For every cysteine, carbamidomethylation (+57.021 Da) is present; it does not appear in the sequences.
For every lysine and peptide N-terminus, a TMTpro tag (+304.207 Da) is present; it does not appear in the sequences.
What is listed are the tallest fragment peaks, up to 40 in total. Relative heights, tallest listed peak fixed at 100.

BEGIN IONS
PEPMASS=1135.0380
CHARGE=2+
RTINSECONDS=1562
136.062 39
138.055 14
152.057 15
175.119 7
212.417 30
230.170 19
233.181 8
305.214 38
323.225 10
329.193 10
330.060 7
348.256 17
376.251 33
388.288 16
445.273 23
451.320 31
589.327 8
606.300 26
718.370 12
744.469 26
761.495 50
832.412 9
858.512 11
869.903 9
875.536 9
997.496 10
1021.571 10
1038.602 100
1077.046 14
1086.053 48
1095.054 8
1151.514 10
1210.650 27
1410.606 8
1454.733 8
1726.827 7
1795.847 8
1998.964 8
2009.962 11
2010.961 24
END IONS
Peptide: AS[Phospho]GSENEGDYNPGRK (0.90); or ASGS[Phospho]ENEGDYNPGRK (0.05)
The fragments leave the site open.
Modifications: phosphorylation on S2; Theoretical neutral mass: 2268.0669 Da; Share of listed intensity explained: 61%; Precursor neutral mass: 2268.061 Da; Residues whose order the peaks leave open: G3-E7, G8-D9, P12-R14
Matched peaks, assuming the first:
451.320: y1
761.495: y4
875.536: y5
1038.602: y6
1210.650: y8
1726.827: y13
376.251: b1
744.469: y4-NH3
858.512: y5-NH3
1021.571: y6-NH3
1795.847: y14-H3PO4
445.273: b2-H3PO4
589.327: b4-H3PO4
718.370: b5-H3PO4
832.412: b6-H3PO4
1410.606: b11-H3PO4
348.256: a1
1086.053: parent-H3PO4++
305.214: tag ion

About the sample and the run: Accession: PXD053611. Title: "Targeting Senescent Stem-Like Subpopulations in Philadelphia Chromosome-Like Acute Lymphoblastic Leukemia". Organism of origin: Mus musculus. Sample details: run type: fraction series; material: leukemia cells from xenograft; health: CRLF2-rearranged Ph-like B-cell acute lymphoblastic leukemia; treatment: ruxolitinib in vivo; extract: TiO2 phosphopeptide enrichment; mixed channels: ruxolitinib 0, 3, 7, 28, 56 days in two xenograft models; fraction: 15. Protease for the digest: trypsin. Setup: Q Exactive HF, HCD.